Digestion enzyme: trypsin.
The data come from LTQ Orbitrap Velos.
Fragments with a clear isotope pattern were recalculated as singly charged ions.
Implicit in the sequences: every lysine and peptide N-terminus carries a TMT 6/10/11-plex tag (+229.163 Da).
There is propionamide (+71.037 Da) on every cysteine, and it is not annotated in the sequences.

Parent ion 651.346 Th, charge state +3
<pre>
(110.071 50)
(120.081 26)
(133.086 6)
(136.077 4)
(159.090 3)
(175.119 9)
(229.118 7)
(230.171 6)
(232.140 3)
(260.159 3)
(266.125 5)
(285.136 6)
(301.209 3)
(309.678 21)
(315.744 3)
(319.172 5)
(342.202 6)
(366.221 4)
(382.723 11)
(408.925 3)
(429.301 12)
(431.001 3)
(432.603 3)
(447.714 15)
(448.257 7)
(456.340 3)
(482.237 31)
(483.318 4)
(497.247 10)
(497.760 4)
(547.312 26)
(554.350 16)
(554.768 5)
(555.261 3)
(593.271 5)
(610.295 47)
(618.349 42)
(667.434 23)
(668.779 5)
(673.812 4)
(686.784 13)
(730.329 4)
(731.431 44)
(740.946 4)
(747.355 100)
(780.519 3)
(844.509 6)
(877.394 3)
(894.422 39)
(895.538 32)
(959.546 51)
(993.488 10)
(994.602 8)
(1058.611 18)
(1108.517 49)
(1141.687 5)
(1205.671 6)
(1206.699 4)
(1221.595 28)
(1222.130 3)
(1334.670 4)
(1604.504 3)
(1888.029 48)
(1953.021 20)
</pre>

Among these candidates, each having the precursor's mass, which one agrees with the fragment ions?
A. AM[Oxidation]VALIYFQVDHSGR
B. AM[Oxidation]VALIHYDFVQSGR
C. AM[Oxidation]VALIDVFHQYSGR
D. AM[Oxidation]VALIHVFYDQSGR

Which one? C, AM[Oxidation]VALIDVFHQYSGR. How many b and y ions match? 12 for A, 12 for B, 22 for C and 12 for D.

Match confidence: near certain
Labelled peaks: 110.071 -> imm H, 120.081 -> imm F, 136.077 -> imm Y, 175.119 -> y1, 229.118 -> internal-ID, 230.171 -> tag ion, 232.140 -> y2, 266.125 -> internal-HQ, 285.136 -> internal-FH, 301.209 -> b1, 319.172 -> y3, 342.202 -> internal-LID, 447.714 -> y7²⁺, 482.237 -> y4, 497.247 -> y8²⁺, 547.312 -> b3, 554.350 -> b4-CH4SO, 554.768 -> y9²⁺, 593.271 -> y5-NH3, 610.295 -> y5, 618.349 -> b4, 667.434 -> b5-CH4SO, 730.329 -> y6-NH3, 731.431 -> b5, 747.355 -> y6, 780.519 -> b6-CH4SO, 844.509 -> b6, 877.394 -> y7-NH3, 894.422 -> y7, 895.538 -> b7-CH4SO, 959.546 -> b7, 993.488 -> y8, 1058.611 -> b8, 1108.517 -> y9, 1141.687 -> b9-CH4SO, 1205.671 -> b9, 1221.595 -> y10, 1334.670 -> y11